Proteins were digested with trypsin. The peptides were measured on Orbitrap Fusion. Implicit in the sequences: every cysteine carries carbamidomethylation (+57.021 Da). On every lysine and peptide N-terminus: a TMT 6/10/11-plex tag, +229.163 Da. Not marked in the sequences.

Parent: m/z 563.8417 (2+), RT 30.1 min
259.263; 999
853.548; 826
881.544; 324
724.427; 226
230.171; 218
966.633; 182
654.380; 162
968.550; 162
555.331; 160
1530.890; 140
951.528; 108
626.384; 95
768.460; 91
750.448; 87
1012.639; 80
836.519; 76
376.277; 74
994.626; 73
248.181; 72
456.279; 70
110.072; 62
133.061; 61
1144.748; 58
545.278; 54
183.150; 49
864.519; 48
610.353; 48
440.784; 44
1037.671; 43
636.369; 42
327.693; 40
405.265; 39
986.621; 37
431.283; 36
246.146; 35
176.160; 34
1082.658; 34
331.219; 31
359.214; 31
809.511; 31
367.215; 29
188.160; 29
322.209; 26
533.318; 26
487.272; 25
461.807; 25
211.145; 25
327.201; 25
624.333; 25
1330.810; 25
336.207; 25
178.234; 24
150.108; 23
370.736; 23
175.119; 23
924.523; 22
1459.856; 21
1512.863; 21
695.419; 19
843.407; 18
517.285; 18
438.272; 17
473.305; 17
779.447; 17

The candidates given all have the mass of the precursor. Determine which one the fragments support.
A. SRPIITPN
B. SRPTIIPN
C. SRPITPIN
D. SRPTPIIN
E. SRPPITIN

Answer: D, SRPTPIIN. Matches (b and y ions) = 4 for A, 6 for B, 6 for C, 9 for D and 6 for E.

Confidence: 0.95
Marked peaks: 853.548 [a_6], 881.544 [b_6], 230.171 [whole tag], 966.633 [a_7], 654.380 [y_6], 555.331 [precursor-NH3(2+)], 768.460 [b_5], 750.448 [b_5-H2O], 994.626 [b_7], 456.279 [y_4], 133.061 [y_1], 864.519 [b_6-NH3], 636.369 [y_6-H2O], 327.693 [b_4-NH3(2+)], 246.146 [y_2], 327.201 [b_4-H2O(2+)], 336.207 [b_4(2+)], 438.272 [y_4-H2O], 473.305 [b_2]